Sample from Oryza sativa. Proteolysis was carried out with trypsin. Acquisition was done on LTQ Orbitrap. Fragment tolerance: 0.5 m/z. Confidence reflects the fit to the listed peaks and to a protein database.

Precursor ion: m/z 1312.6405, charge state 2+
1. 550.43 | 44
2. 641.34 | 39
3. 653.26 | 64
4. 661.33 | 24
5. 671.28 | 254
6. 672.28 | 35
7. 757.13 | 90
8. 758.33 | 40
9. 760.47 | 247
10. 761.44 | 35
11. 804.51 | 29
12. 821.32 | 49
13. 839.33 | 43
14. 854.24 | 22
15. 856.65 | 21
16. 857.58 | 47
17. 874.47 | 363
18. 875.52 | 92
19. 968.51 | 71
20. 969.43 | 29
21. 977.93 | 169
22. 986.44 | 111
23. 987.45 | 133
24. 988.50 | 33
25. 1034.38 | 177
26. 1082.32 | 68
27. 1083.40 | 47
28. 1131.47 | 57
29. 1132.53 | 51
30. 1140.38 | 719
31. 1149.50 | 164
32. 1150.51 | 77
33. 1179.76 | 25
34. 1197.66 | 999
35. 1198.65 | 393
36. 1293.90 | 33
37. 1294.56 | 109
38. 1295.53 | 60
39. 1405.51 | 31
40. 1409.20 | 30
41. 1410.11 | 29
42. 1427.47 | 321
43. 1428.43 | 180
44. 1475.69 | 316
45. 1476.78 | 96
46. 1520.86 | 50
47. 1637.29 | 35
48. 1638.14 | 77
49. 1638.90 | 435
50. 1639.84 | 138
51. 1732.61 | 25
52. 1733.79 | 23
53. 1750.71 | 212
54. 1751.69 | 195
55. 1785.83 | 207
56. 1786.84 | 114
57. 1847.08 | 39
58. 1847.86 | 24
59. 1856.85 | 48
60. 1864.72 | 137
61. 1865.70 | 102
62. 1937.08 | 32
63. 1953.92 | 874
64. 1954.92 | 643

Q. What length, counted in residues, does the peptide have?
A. It has 23 residues.

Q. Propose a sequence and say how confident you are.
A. TEDPDLPAFYYDPLINPITSTNK
Confidence: confident
Competing matches: none

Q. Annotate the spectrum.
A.
y5: 550.43
b6-H2O: 653.26
b6: 671.28
b6 M+1: 672.28
y7: 760.47
y7 M+1: 761.44
b8-H2O: 821.32
b8: 839.33
y8: 874.47
y8 M+1: 875.52
y17++: 977.93
b9: 986.44
y9: 987.45
y9 M+1: 988.50
y18++: 1034.38
b10-H2O: 1131.47
b10-H2O M+1: 1132.53
y20++: 1140.38
b10: 1149.50
b10 M+1: 1150.51
y11-H2O: 1179.76
y11: 1197.66
y11 M+1: 1198.65
b11-H2O: 1294.56
b11-H2O M+1: 1295.53
b12: 1427.47
b12 M+1: 1428.43
y13: 1475.69
y13 M+1: 1476.78
y14: 1638.90
y14 M+1: 1639.84
b15: 1750.71
b15 M+1: 1751.69
y15: 1785.83
y15 M+1: 1786.84
y16: 1856.85
b16: 1864.72
b16 M+1: 1865.70
y17: 1953.92
y17 M+1: 1954.92

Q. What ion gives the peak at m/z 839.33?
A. The ion observed at m/z 839.33 is b8. It represents the first 8 residues (TEDPDLPA), charge 1+.